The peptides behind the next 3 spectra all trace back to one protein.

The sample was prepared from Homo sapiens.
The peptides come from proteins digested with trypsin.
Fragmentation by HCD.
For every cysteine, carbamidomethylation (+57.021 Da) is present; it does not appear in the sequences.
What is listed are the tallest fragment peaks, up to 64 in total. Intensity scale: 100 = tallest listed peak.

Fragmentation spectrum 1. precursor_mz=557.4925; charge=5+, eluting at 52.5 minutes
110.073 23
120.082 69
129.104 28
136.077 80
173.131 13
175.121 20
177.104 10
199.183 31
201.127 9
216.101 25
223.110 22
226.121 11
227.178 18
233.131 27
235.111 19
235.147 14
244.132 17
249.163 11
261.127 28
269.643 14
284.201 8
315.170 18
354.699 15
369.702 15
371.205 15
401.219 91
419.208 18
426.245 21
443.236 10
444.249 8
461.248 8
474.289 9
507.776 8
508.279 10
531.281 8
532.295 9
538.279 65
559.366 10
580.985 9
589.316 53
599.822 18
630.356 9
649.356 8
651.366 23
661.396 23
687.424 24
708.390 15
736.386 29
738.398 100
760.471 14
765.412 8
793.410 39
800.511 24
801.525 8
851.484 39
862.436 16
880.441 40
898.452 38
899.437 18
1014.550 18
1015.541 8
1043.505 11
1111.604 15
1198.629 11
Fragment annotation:
| m/z | ion |
|---|---|
| 175.121 | y1 +R |
| 401.219 | y3 +PE |
| 538.279 | y4 +H |
| 269.643 | y4++ |
| 651.366 | y5 +I |
| 738.398 | y6 +S |
| 369.702 | y6++ |
| 851.484 | y7 +I |
| 426.245 | y7++ |
| 1014.550 | y8 +Y |
| 507.776 | y8++ |
| 1111.604 | y9 +P |
| 371.205 | y9+++ |
| 1198.629 | y10 +S |
| 599.822 | y10++ |
| 649.356 | y11++ +V |
| 580.985 | y15+++ |
| 419.208 | b3 +DFR |
| 532.295 | b4 +L |
| 589.316 | b5 +G |
| 736.386 | b6 +F |
| 793.410 | b7 +G |
| 880.441 | b8 +S |
| 1043.505 | b9 +Y |
| 261.127 | y4-NH3++ |
| 1015.541 | y18-H2O++ |
| 862.436 | b8-H2O |
| 235.111 | a2 |
| 708.390 | a6 |
| 765.412 | a7 |
| 173.131 | internal TV-CO |
| 201.127 | internal TV |
| 244.132 | internal DK |
| 444.249 | internal VDKT |
| 461.248 | internal SPYI |
| 474.289 | internal FRLG |
| 110.073 | imm(H) |
| 120.082 | imm(F) |
| 136.077 | imm(Y) |
| 508.279 | y8++ iso1 |
Shortlist: {"DFRLGFGSYVDKTVSPYISIHPER": "very strong"}

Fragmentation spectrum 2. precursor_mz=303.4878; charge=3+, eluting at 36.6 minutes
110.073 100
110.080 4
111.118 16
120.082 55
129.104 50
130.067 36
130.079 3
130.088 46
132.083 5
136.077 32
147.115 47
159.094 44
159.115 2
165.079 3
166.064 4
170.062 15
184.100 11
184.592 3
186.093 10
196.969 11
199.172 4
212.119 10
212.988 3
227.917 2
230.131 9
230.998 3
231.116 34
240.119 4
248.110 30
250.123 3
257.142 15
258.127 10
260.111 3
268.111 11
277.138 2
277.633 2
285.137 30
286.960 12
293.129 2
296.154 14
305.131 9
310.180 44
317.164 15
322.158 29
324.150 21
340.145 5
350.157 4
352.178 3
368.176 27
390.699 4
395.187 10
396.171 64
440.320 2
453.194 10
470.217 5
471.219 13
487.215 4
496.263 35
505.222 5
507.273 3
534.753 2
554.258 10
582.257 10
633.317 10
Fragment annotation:
| m/z | ion |
|---|---|
| 147.115 | y1 +K |
| 310.180 | y2 +Y |
| 496.263 | y3 +W |
| 633.317 | y4 +H |
| 317.164 | y4++ |
| 390.699 | y5++ +F |
| 129.104 | y1-H2O |
| 130.088 | y1-NH3 |
| 240.119 | y3-NH3++ |
| 258.127 | b2-H2O |
| 395.187 | b3-H2O |
| 396.171 | b3-NH3 |
| 582.257 | b4-NH3 |
| 257.142 | internal FH-CO |
| 285.137 | internal FH |
| 296.154 | internal HW-CO |
| 322.158 | internal WY-CO |
| 324.150 | internal HW |
| 350.157 | internal WY |
| 471.219 | internal FHW |
| 487.215 | internal HWY |
| 110.073 | imm(H) |
| 120.082 | imm(F) |
| 136.077 | imm(Y) |
| 159.094 | imm(W) |
Shortlist: {"QFHWYK": "very strong"}

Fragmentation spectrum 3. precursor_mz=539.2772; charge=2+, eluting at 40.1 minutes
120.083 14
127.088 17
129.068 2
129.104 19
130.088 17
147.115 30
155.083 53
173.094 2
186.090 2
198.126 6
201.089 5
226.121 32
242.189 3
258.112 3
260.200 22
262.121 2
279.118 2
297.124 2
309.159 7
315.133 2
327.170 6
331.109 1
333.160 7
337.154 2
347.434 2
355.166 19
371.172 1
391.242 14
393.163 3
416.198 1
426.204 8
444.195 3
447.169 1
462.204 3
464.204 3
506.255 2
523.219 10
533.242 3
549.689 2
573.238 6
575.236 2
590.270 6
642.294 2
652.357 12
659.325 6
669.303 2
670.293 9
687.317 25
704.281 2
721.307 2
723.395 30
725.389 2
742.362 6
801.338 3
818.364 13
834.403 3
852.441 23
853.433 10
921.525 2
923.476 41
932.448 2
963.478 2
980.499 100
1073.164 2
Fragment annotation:
| m/z | ion |
|---|---|
| 147.115 | y1 +K |
| 260.200 | y2 +L |
| 391.242 | y3 +M |
| 652.357 | y5 +NF |
| 723.395 | y6 +A |
| 852.441 | y7 +E |
| 923.476 | y8 +A |
| 980.499 | y9 +G |
| 155.083 | b2 +PG |
| 226.121 | b3 +A |
| 355.166 | b4 +E |
| 426.204 | b5 +A |
| 687.317 | b7 +NF |
| 818.364 | b8 +M |
| 129.104 | y1-H2O |
| 130.088 | y1-NH3 |
| 242.189 | y2-H2O |
| 963.478 | y9-NH3 |
| 337.154 | b4-H2O |
| 523.219 | b6-NH3 |
| 669.303 | b7-H2O |
| 670.293 | b7-NH3 |
| 801.338 | b8-NH3 |
| 127.088 | a2 |
| 198.126 | a3 |
| 327.170 | a4 |
| 659.325 | a7 |
| 129.068 | internal GA |
| 173.094 | internal AE-CO |
| 186.090 | internal AN |
| 201.089 | internal AE |
| 258.112 | internal GAE |
| 262.121 | internal NF |
| 279.118 | internal FM |
| 297.124 | internal EAN-H2O |
| 315.133 | internal EAN |
| 333.160 | internal ANF |
| 393.163 | internal NFM |
| 462.204 | internal EANF |
| 464.204 | internal ANFM |
| 120.083 | imm(F) |
Shortlist: {"PGAEANFMLK": "very strong"}

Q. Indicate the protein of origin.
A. Integrin beta-8 (ITGB8, P26012).

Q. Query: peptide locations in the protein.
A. PGAEANFMLK (129-138), DFRLGFGSYVDKTVSPYISIHPER (183-206), QFHWYK (347-352).

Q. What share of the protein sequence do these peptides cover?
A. Of 769 residues, they cover 40 (5%).